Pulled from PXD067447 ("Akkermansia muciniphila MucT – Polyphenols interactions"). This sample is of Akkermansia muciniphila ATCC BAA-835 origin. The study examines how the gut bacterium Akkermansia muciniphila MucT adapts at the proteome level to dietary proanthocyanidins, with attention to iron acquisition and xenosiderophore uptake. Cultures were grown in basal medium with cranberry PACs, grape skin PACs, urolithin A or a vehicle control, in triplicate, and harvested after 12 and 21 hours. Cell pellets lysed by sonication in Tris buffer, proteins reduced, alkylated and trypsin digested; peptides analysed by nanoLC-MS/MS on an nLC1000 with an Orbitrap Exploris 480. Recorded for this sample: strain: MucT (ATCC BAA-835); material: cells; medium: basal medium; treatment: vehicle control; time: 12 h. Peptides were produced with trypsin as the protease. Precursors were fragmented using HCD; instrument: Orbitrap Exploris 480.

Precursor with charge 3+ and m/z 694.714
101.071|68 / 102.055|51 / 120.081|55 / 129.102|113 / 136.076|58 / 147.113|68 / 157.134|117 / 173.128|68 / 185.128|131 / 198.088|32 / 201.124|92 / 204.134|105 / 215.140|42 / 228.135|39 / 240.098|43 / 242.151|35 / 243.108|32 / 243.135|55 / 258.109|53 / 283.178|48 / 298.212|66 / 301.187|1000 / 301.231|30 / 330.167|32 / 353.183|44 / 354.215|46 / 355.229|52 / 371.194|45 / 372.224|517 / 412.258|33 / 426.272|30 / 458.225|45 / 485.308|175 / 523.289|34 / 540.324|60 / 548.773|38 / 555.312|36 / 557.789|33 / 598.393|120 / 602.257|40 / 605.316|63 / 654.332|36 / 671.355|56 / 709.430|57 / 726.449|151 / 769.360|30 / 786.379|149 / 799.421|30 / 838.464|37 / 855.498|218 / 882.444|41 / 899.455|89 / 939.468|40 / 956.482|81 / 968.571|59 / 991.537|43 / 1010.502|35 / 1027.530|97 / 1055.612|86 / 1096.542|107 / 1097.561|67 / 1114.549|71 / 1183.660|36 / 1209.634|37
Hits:
1. ALLNQMDLGASLEQLLAPGK (secure)
Chemical formula: C91H156N24O29S; Intensity explained: 90%; Bond coverage: 18 of 19; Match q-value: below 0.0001; Residues whose order the peaks leave open: A1-L2
Annotated peaks: y1+ = 147.113, y2+ = 204.134, y3+ = 301.187, y4+ = 372.224, y5+ = 485.308, y6+ = 598.393, y7+ = 726.449, y8+ = 855.498, y9+ = 968.571, y10+ = 1055.612, y12+ = 1183.660, b2+ = 185.128, b3+ = 298.212, b4+ = 412.258, b5+ = 540.324, b6+ = 671.355, b7+ = 786.379, b8+ = 899.455, b9+ = 956.482, b10+ = 1027.530, b11+ = 1114.549, y1-H2O+ = 129.102, y3-H2O+ = 283.178, y4-H2O+ = 354.215, y7-NH3+ = 709.430, y8-NH3+ = 838.464, y11-NH3++ = 555.312, b5-NH3+ = 523.289, b6-NH3+ = 654.332, b7-NH3+ = 769.360, b8-NH3+ = 882.444, b9-NH3+ = 939.468, b10-NH3+ = 1010.502, b11-H2O+ = 1096.542, b12-H2O+ = 1209.634, a2+ = 157.134, internal SL-CO = 173.128, internal SL = 201.124, internal LE-CO = 215.140, internal LN = 228.135, internal EQ-H2O = 240.098, internal QL = 242.151, internal NQ = 243.108, internal LE = 243.135, internal EQ = 258.109, internal SLE = 330.167, internal LEQ-H2O = 353.183, internal LEQ = 371.194, internal QLLA = 426.272, internal SLEQ = 458.225, imm. Q = 101.071, imm. E = 102.055